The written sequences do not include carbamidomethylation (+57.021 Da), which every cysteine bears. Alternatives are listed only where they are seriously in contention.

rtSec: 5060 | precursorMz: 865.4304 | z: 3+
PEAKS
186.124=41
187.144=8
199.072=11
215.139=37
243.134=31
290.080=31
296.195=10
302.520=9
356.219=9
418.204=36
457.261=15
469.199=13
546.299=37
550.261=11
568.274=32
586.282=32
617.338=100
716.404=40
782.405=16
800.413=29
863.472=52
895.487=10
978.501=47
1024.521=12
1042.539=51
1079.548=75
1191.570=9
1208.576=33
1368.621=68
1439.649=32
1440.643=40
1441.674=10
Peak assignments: 418.204 (y3+), 546.299 (y4+), 617.338 (y5+), 716.404 (y6+), 863.472 (y7+), 978.501 (y8+), 1079.548 (y9+), 1368.621 (y11+), 1439.649 (y12+), 586.282 (b6+), 800.413 (b8+), 1042.539 (b10+), 1191.570 (y10-NH3+), 469.199 (b5-H2O+), 568.274 (b6-H2O+), 782.405 (b8-H2O+), 895.487 (b9-H2O+), 1024.521 (b10-H2O+), 186.124 (GK internal), 187.144 (TL-CO internal), 215.139 (TL internal), 243.134 (IE internal), 290.080 (CE internal), 356.219 (LIE internal), 1440.643 (y12+ isotope)
What it could be:
* EGDGKVTLIELACETDFVAKNER	99%
PTMs: only the fixed ones
Chemical formula: C110H180N30O40S
Theoretical neutral mass: 2593.2694 Da
Explained intensity: 90%
Order not fixed by the main ion series: E1-V6, T7-L8, I9-E10, C13-E14, N21-R23

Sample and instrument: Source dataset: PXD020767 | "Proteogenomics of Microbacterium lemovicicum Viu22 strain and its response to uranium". The analysed material came from Microbacterium sp. LEw-1055. Experimental condition: strain: Viu22. The protease here was trypsin. Measurements were performed with Q Exactive HF as the instrument.